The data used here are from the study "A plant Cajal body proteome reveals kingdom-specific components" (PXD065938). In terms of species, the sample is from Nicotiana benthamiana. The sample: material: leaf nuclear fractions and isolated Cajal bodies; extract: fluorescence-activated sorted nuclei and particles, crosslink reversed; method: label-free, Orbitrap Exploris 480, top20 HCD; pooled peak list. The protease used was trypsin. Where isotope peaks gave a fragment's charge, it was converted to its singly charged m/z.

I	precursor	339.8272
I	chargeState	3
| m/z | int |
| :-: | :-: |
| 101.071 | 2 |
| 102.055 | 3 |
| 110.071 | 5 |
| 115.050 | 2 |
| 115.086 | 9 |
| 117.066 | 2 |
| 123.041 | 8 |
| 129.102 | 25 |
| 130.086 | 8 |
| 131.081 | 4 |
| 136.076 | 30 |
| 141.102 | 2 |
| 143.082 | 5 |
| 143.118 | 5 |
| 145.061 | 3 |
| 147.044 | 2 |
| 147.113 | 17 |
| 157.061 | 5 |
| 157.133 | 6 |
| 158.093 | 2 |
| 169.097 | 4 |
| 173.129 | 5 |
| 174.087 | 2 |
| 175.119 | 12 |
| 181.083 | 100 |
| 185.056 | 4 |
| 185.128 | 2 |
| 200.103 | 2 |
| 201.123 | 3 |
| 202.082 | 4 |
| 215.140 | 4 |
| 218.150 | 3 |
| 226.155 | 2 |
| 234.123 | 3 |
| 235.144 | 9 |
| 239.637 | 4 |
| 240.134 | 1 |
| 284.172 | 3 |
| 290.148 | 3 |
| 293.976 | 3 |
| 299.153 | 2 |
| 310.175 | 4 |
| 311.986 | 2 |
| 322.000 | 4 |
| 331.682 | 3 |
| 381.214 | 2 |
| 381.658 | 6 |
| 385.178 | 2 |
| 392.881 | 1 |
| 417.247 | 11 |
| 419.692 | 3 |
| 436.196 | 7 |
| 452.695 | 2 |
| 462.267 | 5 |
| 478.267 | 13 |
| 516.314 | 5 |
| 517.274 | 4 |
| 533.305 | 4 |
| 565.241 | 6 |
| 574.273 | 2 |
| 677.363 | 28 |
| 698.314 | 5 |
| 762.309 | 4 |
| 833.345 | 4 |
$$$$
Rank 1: LAASM[Oxidation]EDHK (confidence 90%)
PTMs: oxidation on M5
Matched intensity: 20%
Observed mass: 1016.460 Da
Labelled peaks:
102.055  imm E
110.071  imm H
129.102  y1-18
130.086  y1-17
147.113  y1
157.133  a2
185.128  b2
200.103  y3^2+
284.172  y2
381.658  y6^2+
452.695  y8^2+
698.314  y6-64
762.309  y6
833.345  y7